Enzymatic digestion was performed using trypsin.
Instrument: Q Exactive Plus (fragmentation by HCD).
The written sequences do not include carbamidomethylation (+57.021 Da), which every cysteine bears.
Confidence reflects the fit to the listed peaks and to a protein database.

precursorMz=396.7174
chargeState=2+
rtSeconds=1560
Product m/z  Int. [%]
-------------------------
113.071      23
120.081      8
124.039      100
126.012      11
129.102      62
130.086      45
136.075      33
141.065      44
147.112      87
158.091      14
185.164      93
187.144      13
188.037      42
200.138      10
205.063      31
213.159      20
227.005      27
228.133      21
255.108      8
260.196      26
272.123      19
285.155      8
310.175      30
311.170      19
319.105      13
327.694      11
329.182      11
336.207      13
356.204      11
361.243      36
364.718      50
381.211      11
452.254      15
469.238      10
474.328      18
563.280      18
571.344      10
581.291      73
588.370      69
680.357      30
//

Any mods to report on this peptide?
Yes, the peptide is modified: oxidation on M2.

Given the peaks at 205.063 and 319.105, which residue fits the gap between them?
The spacing comes out at 114.042. That corresponds to asparagine (N), residue mass 114.043.

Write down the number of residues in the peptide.
Residue count: 7.

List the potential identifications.
GM(ox)NLTLK, secure

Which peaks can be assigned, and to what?
  129.102 y1-H2O
  130.086 y1-NH3
  141.065 b2-CH4SO
  147.112 y1
  205.063 b2
  255.108 b3-CH4SO
  260.196 y2
  311.170 internal-NLT-H2O
  319.105 b3
  329.182 internal-NLT
  361.243 y3
  364.718 prec-CH4SO++
  469.238 b5-CH4SO
  474.328 y4
  571.344 y5-NH3
  588.370 y5

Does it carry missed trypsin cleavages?
No.

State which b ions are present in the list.
b2 and b3.